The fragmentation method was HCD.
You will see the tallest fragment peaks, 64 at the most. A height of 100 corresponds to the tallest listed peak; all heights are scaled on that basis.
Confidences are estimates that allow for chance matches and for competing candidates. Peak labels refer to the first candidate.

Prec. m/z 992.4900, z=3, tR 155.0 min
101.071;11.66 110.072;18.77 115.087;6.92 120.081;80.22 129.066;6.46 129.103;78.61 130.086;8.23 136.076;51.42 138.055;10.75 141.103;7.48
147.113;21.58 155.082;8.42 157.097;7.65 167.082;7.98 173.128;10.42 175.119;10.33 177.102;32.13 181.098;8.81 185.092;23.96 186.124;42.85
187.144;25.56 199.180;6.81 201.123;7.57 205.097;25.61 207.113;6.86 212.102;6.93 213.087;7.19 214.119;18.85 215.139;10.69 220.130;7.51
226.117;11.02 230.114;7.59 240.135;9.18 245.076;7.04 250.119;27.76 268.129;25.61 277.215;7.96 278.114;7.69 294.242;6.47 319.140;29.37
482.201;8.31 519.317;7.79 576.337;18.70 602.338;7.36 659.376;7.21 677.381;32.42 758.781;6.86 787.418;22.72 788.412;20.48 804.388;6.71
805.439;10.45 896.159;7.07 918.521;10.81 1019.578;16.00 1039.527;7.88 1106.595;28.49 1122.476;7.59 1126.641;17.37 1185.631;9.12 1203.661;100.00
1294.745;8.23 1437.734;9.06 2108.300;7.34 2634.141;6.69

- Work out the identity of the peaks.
  101.071 is imm(Q) | 120.081 is imm(F) | 129.103 is y1-H2O | 130.086 is y1-NH3 | 136.076 is imm(Y) | 147.113 is y1 | 157.097 is internal PS-CO | 167.082 is internal PS-H2O | 177.102 is a2 | 185.092 is internal PS | 187.144 is internal TL-CO | 201.123 is y4-NH3++ | 205.097 is b2 | 212.102 is internal QT-H2O | 215.139 is internal TL | 230.114 is internal QT | 245.076 is internal ED | 250.119 is internal NY-CO | 278.114 is internal NY | 319.140 is b3 | 482.201 is b4 | 519.317 is y5 | 576.337 is y6 | 602.338 is y12++ | 659.376 is y7-H2O | 677.381 is y7 | 787.418 is y8-H2O | 788.412 is y8-NH3 | 805.439 is y8 | 918.521 is y9 | 1019.578 is y10 | 1106.595 is y11 | 1185.631 is y12-H2O | 1203.661 is y12 | 1437.734 is y14

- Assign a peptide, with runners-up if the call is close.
  1. GFNYQNEDEKVTLSFPSTLQTGTGTLK: 99%

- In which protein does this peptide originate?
  Puromycin-sensitive aminopeptidase-like protein (NPEPPSL1, A6NEC2), residues 119 to 145; the same sequence is also encoded elsewhere (other genes: 1).

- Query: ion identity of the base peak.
  The ion at m/z 1203.661 is y12, corresponding to the last 12 residues (PSTLQTGTGTLK), charge 1+.

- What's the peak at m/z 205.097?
  m/z 205.097 is assigned as b2, that is, the first 2 residues (GF), charge 1+.